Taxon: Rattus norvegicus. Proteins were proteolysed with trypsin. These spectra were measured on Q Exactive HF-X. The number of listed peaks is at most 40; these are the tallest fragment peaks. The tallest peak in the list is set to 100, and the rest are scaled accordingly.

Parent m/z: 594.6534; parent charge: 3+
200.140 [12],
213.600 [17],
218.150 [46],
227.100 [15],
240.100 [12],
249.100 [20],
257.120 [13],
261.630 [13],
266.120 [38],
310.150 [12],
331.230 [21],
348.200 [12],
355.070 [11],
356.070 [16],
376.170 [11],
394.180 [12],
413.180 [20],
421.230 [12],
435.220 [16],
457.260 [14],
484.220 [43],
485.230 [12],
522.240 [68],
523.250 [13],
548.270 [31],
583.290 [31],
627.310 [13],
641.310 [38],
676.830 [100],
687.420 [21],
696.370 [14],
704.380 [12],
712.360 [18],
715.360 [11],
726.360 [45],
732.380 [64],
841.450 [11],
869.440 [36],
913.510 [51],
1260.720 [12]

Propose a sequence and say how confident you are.
1) HQQQPLHPEWAVLAK	very strong, 99%

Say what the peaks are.
* 200.140 = y2-H2O
* 218.150 = y2
* 227.100 = internal PE
* 249.100 = b2-NH3
* 266.120 = b2
* 310.150 = b5^2+
* 331.230 = y3
* 348.200 = internal PLH
* 376.170 = b3-H2O
* 394.180 = b3
* 413.180 = internal PEW
* 435.220 = b7^2+
* 457.260 = y8^2+
* 484.220 = internal PEWA
* 522.240 = b4
* 548.270 = b9^2+
* 583.290 = internal PEWAV
* 641.310 = b10^2+
* 676.830 = b11^2+
* 687.420 = y6
* 696.370 = internal PEWAVL
* 704.380 = a6
* 715.360 = b6-NH3
* 726.360 = b12^2+
* 732.380 = b6
* 869.440 = b7
* 913.510 = y8
* 1260.720 = y11

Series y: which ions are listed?
y2, y3, y6, y8 and y11.

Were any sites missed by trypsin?
Zero.

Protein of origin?
Methylmalonyl-CoA mutase, mitochondrial (Mmut, D3ZKG1), residues 117 to 131.

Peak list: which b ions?
b2, b3, b4, b5, b6, b7, b9, b10, b11 and b12.